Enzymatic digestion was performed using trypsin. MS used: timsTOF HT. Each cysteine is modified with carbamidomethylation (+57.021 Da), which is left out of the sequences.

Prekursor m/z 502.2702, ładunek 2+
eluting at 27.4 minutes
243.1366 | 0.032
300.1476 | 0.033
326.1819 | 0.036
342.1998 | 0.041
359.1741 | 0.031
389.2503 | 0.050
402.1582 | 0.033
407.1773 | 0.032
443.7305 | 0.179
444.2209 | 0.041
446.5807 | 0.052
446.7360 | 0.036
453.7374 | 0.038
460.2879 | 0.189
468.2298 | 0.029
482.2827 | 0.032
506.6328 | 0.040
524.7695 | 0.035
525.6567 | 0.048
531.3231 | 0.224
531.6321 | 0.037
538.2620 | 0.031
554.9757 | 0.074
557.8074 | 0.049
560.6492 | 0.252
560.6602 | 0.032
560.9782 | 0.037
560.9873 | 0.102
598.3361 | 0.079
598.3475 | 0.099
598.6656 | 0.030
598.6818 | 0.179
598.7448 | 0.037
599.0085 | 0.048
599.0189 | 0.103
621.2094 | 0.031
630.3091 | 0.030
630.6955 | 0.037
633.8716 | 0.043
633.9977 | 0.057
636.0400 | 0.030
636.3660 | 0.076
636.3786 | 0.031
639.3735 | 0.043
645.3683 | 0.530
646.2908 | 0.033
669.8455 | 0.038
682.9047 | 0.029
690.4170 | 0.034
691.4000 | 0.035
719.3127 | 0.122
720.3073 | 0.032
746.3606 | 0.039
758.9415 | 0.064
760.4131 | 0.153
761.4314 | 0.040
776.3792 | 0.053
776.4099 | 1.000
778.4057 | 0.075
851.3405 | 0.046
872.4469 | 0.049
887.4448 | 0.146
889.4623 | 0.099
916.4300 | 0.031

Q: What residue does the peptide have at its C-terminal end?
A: The residue is arginine (R).

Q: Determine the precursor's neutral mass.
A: 1002.526 Da; that is (m/z − 1.00728) times 2.

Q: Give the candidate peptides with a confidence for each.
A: VQMNAALTR
Match confidence: 99%
Alternative assignments: -

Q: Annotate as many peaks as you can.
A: 359.1741 -> b3; 389.2503 -> y3; 443.7305 -> y8-H2O++; 444.2209 -> y8-NH3++; 460.2879 -> y4; 531.3231 -> y5; 645.3683 -> y6; 776.4099 -> y7; 887.4448 -> y8-NH3

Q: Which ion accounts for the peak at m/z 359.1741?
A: mz=359.1741; ion=b3; description=the first 3 residues (VQM), charge 1+

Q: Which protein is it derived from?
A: 2-amino-3-ketobutyrate coenzyme A ligase (NEF87_000165, A0ABY6HKG1), residues 367 to 375.

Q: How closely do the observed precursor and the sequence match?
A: The deviation from the calculated m/z of 502.2713 is -2.2 ppm.